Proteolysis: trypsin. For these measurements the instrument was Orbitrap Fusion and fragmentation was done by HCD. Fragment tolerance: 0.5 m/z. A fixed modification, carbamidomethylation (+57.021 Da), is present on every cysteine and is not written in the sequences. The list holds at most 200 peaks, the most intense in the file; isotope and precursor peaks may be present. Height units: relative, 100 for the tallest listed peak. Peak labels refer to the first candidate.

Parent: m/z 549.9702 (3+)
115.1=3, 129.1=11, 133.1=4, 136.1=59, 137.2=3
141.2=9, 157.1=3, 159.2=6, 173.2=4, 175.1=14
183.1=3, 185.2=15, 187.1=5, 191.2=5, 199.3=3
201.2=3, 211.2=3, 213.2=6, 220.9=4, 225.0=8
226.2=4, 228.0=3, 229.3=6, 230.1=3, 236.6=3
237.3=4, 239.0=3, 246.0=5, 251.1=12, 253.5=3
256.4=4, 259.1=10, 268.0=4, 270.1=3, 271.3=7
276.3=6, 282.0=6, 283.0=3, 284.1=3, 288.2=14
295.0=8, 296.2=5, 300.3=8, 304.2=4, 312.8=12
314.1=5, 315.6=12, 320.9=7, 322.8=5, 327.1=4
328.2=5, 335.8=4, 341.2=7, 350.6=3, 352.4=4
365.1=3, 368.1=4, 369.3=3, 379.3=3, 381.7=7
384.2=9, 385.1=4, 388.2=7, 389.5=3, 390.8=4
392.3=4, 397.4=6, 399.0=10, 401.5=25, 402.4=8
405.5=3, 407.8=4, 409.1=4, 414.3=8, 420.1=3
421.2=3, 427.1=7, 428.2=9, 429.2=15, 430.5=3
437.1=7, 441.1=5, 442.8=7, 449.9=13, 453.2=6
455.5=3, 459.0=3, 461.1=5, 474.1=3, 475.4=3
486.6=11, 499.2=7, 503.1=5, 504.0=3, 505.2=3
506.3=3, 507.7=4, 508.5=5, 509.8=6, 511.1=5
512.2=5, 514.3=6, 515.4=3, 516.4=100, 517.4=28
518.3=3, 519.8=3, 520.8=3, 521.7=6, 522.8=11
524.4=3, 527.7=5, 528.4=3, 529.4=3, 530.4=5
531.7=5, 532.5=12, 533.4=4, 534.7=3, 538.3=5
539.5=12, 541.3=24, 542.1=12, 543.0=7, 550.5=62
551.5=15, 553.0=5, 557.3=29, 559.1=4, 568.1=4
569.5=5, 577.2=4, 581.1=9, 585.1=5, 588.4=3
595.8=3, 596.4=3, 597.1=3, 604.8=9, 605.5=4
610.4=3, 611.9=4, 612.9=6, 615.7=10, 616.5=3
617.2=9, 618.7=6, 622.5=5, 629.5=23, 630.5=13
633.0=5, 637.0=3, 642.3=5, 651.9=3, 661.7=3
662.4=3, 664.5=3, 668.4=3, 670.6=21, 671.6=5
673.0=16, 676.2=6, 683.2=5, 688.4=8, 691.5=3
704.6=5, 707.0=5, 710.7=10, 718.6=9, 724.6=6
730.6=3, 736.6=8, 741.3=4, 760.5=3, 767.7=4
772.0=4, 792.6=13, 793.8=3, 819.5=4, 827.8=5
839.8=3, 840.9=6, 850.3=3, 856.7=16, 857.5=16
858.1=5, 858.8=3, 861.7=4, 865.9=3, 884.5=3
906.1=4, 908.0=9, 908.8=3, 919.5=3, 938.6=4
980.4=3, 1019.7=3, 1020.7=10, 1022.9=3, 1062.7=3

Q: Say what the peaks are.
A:
y_1+: 175.1
y_2+: 288.2
y_3+: 401.5
y_4+: 516.4
y_5+: 629.5
y_5++: 315.6
y_6+: 792.6
b_4+: 428.2
b_5+: 557.3
b_6+: 670.6
b_8+: 856.7
b_9+: 1019.7
immonium Y: 136.1
y_3+ M+1: 402.4
y_4+ M+1: 517.4
y_5+ M+1: 630.5
b_6+ M+1: 671.6
y_6+ M+1: 793.8

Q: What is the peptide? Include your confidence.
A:
1) KLADEIADYLDILR (0.99)